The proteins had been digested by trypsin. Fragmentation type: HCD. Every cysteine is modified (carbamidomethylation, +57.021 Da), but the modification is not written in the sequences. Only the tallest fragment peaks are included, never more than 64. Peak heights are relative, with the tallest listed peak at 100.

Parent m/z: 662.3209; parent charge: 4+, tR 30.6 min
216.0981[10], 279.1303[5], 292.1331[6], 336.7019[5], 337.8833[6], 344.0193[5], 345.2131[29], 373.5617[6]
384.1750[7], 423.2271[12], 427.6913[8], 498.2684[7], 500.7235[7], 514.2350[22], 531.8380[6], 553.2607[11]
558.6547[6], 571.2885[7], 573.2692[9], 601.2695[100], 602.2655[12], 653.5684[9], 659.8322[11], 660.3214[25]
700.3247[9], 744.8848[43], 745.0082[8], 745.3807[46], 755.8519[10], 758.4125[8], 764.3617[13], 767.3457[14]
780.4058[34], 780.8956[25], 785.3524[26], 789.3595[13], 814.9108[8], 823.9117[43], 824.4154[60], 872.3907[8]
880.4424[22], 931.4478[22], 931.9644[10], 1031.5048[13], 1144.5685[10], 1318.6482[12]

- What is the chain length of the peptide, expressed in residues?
  Length: 25 residues.

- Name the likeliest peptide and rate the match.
  NRENSPSSQSAGLSSINKEGEEPTK (99%)

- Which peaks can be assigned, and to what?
  y3 at 345.2131 | y6 at 660.3214 | y7 at 789.3595 | y9 at 1031.5048 | y10 at 1144.5685 | y12 at 1318.6482 | y12++ at 659.8322 | y14++ at 744.8848 | y15++ at 780.4058 | y16++ at 823.9117 | y18++ at 931.4478 | b4 at 514.2350 | b5 at 601.2695 | b7 at 785.3524 | b8 at 872.3907 | b9++ at 500.7235 | y16-H2O++ at 814.9108 | b5-H2O++ at 292.1331 | b7-H2O at 767.3457 | b7-H2O++ at 384.1750 | b8-H2O++ at 427.6913 | SQ internal at 216.0981 | y14++ isotope at 745.3807 | y16++ isotope at 824.4154

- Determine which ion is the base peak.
  The annotation at m/z 601.2695 is b5, which stands for the first 5 residues (NRENS), charge 1+.

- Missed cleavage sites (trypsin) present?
  2 left uncut: after R2 and K18.

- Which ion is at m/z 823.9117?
  The peak at m/z 823.9117 is the ion y16++, which here means the last 16 residues (SAGLSSINKEGEEPTK), charge 2+.

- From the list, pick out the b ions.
  b4, b5, b7, b8 and b9.